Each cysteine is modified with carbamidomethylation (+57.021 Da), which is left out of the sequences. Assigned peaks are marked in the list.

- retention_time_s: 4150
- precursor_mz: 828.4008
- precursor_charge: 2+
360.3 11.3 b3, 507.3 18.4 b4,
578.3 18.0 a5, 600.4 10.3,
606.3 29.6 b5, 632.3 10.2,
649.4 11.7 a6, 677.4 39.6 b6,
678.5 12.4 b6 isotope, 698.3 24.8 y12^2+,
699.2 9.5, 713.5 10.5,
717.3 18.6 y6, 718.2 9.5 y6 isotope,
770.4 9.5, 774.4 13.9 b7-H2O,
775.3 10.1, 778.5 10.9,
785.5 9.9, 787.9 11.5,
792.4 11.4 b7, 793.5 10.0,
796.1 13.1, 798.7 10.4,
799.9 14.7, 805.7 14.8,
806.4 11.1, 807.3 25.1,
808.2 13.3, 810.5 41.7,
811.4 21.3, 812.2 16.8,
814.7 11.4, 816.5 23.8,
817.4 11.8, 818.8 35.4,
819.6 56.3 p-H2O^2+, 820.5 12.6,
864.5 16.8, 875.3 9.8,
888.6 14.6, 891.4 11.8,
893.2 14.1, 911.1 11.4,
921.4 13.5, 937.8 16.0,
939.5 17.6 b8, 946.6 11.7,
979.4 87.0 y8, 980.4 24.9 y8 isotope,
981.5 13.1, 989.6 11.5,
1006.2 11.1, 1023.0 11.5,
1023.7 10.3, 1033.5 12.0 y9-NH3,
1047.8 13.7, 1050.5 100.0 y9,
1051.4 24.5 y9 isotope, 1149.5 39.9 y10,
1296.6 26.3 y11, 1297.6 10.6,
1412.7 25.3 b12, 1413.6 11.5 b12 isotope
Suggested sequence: FLVFVAN(+0.98)FDENDPK
ID confidence: 99%
Precursor mass error: -0.5 ppm | Matched intensity: 53% | Bond coverage: 8 of 13 | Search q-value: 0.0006 | Source protein: Rab GDP dissociation inhibitor alpha (Gdi1, P50396) | Position in protein: 143-156 | Protein's organism: Mus musculus | Precursor neutral mass: 1654.787 Da

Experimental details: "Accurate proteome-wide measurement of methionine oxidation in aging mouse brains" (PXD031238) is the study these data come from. The specimen is from Mus musculus. Recorded for this sample: strain: C57BL/6; material: brain cortex. Protease for the digest: trypsin. MS instrument: Orbitrap Fusion Lumos | fragmentation: CID. The fragment scans are low resolution (about ±0.5 m/z).